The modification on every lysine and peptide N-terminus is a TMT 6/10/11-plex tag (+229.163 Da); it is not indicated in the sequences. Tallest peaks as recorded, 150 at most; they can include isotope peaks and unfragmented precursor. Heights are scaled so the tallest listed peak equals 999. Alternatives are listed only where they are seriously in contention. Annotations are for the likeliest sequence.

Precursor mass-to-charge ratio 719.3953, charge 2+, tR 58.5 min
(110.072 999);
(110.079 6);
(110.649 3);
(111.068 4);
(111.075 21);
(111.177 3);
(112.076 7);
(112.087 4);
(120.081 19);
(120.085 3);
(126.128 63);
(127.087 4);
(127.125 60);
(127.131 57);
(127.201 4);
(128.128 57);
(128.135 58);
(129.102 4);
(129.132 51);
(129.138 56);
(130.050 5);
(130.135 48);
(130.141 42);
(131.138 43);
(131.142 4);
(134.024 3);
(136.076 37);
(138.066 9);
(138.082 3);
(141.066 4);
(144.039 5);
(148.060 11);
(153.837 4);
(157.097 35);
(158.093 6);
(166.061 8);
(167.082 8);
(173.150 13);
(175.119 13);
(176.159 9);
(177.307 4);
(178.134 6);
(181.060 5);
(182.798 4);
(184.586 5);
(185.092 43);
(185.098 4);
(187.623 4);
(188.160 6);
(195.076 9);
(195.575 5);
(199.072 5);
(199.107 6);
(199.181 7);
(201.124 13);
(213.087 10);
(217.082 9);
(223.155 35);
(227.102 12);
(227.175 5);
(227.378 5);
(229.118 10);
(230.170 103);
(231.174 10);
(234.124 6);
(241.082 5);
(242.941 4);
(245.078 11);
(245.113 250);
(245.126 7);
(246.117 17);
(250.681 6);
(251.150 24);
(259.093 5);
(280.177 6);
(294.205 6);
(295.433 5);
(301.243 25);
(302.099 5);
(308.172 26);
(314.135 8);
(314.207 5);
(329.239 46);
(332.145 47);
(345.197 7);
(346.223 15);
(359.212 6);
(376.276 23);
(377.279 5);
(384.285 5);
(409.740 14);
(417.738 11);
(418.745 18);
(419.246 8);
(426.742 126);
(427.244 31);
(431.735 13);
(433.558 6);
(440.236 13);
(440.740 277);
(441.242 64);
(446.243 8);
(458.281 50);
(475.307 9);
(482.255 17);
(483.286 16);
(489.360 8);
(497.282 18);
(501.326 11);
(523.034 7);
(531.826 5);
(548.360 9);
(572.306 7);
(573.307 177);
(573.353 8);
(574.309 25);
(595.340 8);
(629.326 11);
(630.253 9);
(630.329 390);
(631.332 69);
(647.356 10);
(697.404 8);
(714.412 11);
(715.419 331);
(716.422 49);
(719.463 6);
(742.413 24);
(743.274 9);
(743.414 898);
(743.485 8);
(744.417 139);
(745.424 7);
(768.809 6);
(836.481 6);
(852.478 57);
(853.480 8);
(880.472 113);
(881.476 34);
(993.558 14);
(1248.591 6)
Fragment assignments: y1 +E 148.060; y2 +P 245.113; y3 +S 332.145; b1 +V 329.239; b2 +E 458.281; b3 +D 573.307; b4 +G 630.329; b5 +L 743.414; b6 +H 880.472; b6++ 440.740; b7 +I 993.558; b7++ 497.282; y1-H2O 130.050; y2-H2O 227.102; y3-H2O 314.135; b6-H2O++ 431.735; a1 301.243; a5 715.419; a6 852.478; int(SP-CO) 157.097; int(SP-H2O) 167.082; int(SP) 185.092; int(II-CO) 199.181; int(IS) 201.124; int(ED-CO) 217.082; int(LH-CO) 223.155; int(II) 227.175; int(ED) 245.078; int(LH) 251.150; int(EDG) 302.099; int(GLH) 308.172; int(IIS) 314.207; imm(H) 110.072; tag ion 230.170; reporter 126.128; reporter 127.125; reporter 127.131; reporter 128.128; reporter 128.135; reporter 129.132; reporter 129.138; reporter 130.135; reporter 130.141; reporter 131.138; reporter 131.142; tag ion M+1 231.174; y2 M+1 246.117; b6++ M+1 441.242; b3 M+1 574.309; b4 M+1 631.332; a5 M+1 716.422; b5 M+1 744.417; b5 M+2 745.424; a6 M+1 853.480; b6 M+1 881.476
Sequences that fit:
  VEDGLHIISPE: 99%
PTMs: only the fixed ones; Precursor mass error: +3.2 ppm; Backbone bonds with an ion: 10 of 10; Order taken from the database: none

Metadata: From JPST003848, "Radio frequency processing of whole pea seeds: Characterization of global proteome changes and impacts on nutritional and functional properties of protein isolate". The sample analysed here came from Lathyrus oleraceus subsp. oleraceus. Recorded for this sample: material: seed protein isolate. The digest was prepared with trypsin. The instrument was Q Exactive, and the fragmentation method was HCD.